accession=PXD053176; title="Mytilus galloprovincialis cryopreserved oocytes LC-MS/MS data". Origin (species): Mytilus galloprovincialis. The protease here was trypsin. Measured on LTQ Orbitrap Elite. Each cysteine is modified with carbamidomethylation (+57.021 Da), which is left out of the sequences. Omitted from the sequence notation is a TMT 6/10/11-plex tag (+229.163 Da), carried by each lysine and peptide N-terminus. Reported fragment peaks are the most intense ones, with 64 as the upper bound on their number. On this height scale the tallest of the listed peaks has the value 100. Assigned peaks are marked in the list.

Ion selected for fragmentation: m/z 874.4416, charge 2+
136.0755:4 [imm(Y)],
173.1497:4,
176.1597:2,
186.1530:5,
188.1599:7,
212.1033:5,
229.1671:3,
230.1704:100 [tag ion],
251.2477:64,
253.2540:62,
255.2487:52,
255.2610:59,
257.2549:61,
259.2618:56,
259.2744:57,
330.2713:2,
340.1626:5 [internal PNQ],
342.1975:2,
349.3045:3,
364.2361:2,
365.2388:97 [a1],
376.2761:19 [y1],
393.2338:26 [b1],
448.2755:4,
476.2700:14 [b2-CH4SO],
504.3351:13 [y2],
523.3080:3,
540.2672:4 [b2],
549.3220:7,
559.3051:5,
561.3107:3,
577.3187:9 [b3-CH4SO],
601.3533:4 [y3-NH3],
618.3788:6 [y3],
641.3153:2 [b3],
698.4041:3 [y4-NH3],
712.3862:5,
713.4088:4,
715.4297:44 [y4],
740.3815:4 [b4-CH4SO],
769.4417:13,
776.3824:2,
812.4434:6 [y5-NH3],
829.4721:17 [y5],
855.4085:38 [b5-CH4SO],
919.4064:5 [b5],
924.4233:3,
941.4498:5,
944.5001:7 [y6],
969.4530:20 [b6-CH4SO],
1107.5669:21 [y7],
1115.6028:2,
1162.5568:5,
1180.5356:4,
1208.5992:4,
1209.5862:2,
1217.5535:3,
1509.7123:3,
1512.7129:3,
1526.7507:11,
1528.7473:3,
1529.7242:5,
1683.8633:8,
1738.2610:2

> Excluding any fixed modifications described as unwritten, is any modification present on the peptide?
Yes. Mods: oxidation on M2.

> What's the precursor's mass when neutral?
Using (m/z − 1.00728) × 2, the mass is 1746.869 Da.

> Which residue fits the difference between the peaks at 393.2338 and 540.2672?
Measured gap 147.0334 versus residue mass 147.0354: a match to methionine (M) with oxidation.

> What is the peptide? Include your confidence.
YM[Oxidation]TYDNPNQK (firm)